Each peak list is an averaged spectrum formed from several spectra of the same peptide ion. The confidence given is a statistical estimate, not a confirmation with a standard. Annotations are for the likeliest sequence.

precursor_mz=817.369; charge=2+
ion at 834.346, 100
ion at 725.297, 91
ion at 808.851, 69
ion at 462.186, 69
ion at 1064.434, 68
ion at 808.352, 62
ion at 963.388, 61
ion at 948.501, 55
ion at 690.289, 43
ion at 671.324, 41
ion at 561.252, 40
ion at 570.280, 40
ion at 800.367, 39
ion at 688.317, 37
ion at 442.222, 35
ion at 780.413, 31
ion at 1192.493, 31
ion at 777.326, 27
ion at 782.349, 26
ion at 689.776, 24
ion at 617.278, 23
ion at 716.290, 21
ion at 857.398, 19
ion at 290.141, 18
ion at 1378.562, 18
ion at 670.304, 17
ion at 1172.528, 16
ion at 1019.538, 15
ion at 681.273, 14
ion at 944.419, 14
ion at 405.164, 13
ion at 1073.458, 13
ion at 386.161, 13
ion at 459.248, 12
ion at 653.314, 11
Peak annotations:
290.141: y2 +DR
405.164: y3 +D
462.186: y4 +G
561.252: y5 +V
690.289: y6 +E
777.326: y7 +S
834.346: y8 +G
963.388: y9 +E
1064.434: y10 +T
1192.493: y11 +Q
1378.562: y13 +GE
689.776: y13++
725.297: y14++ +A
442.222: b5
570.280: b6 +Q
671.324: b7 +T
800.367: b8 +E
857.398: b9 +G
944.419: b10 +S
1073.458: b11 +E
1172.528: b12 +V
681.273: y13-NH3++
716.290: y14-H2O++
653.314: b7-H2O
782.349: b8-H2O
808.352: prec-H2O++
808.851: prec-NH3++
386.161: internal AGEQ
Rank 1: ALAGEQTEGSEVGDDR (firm)
Modified residues: none
Formula: C64H104N20O30
Calculated monoisotopic mass: 1632.7227 Da
Matched intensity: 85%
Backbone bonds with an ion: 12 of 15

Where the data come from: The biological material was derived from Zea mays. Fragmented by CID.